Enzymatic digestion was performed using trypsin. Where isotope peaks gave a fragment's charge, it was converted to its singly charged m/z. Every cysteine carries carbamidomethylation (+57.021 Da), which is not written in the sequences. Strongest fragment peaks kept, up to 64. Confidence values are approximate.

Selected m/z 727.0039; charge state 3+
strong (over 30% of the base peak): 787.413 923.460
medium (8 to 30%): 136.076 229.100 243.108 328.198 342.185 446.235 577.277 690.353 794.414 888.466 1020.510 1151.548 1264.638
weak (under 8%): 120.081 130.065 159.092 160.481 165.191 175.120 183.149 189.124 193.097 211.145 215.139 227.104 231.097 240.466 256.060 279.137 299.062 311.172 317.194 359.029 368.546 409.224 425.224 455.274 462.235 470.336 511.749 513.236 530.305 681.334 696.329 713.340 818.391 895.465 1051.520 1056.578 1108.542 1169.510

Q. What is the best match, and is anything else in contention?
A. GANIEEVNDEGYTPLMEAAR
Posterior probability: 0.99
Alternative assignments: none

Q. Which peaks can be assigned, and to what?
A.
immonium Y 136.076
y1 175.120
int. PL-CO 183.149
int. PL 211.145
b3 243.108
y3 317.194
int. PLM 342.185
y4 446.235
y5 577.277
y6 690.353
b7-NH3 696.329
b7 713.340
y7 787.413
y8 888.466
y9 1051.520
y10 1108.542